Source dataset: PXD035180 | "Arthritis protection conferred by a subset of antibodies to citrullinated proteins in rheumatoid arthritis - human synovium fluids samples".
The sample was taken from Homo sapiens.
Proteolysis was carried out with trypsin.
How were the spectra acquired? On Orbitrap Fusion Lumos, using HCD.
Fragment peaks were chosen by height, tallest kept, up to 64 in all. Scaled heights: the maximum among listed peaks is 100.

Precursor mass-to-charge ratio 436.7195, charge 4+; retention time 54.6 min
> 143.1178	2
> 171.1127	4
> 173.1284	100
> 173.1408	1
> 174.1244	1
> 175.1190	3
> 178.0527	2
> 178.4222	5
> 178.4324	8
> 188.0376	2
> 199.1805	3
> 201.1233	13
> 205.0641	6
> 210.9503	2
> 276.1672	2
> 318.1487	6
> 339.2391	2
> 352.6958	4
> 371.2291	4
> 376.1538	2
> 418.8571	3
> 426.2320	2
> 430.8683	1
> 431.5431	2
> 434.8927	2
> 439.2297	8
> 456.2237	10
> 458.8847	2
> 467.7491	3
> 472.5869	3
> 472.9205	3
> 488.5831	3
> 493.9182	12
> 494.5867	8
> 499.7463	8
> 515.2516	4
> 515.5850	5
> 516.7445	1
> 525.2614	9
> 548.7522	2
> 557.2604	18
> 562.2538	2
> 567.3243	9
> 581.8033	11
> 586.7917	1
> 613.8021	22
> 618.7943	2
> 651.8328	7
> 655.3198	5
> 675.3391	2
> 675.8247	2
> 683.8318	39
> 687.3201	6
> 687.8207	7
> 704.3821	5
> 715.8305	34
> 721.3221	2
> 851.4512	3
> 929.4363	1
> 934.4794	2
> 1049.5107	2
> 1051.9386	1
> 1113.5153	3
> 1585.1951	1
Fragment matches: 175.12 y1, 276.17 y2, 439.23 y3, 567.32 y4, 704.38 y5, 352.70 y5 2+, 851.45 y6, 426.23 y6 2+, 499.75 y7 2+, 1113.52 y8, 557.26 y8 2+, 613.80 y9 2+, 687.32 y10 2+, 715.83 y11 2+, 515.25 y12 3+, 201.12 b2, 371.23 b4, 467.75 y7-CH4SO 2+, 1049.51 y8-CH4SO, 525.26 y8-CH4SO 2+, 548.75 y8-NH3 2+, 581.80 y9-CH4SO 2+, 655.32 y10-CH4SO 2+, 683.83 y11-CH4SO 2+, 173.13 a2, 143.12 IG-CO internal, 171.11 IG internal, 205.06 GM[Oxidation] internal, 318.15 IGM[Oxidation] internal, 376.15 M[Oxidation]ID internal, 515.59 y12 3+ iso1, 687.82 y10 2+ iso1
Match: SIIGM[Oxidation]IDM[Oxidation]FHKYTR
Certainty: confident
PTMs: oxidation on M5 and oxidation on M8
Error: +0.3 ppm
Share of listed intensity explained: 78%
From protein: Protein S100-A7 (S100A7, P31151)
Residues: 9-22
Measured neutral mass: 1742.849 Da
Order not shown by the fragments: S1-I2